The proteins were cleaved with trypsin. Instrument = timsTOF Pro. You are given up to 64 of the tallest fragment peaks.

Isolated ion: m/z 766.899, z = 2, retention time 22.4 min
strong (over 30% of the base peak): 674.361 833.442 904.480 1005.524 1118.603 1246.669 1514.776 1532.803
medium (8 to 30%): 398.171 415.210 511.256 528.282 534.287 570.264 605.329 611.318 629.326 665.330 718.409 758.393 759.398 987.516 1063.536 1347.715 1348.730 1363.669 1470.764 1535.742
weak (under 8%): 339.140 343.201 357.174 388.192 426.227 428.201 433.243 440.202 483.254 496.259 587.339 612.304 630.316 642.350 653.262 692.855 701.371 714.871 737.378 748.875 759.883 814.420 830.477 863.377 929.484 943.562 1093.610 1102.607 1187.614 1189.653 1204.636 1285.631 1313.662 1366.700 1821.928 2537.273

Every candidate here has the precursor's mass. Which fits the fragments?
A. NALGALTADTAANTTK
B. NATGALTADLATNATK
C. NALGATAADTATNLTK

Answer: B
The counts of b and y ions that match are 5 for A, 15 for B and 5 for C.

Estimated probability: 99%
Fragment assignments:
433.243,y4
534.287,y5
605.329,y6
718.409,y7
833.442,y8
904.480,y9
1005.524,y10
1118.603,y11
1189.653,y12
1246.669,y13
1347.715,y14
674.361,y14^2
528.282,b6
629.326,b7
1285.631,b14
701.371,y7-NH3
987.516,y10-H2O
398.171,b5-NH3
511.256,b6-NH3
611.318,b7-H2O
612.304,b7-NH3
758.393,precursor-NH3^2
1532.803,precursor
343.201,int. TGAL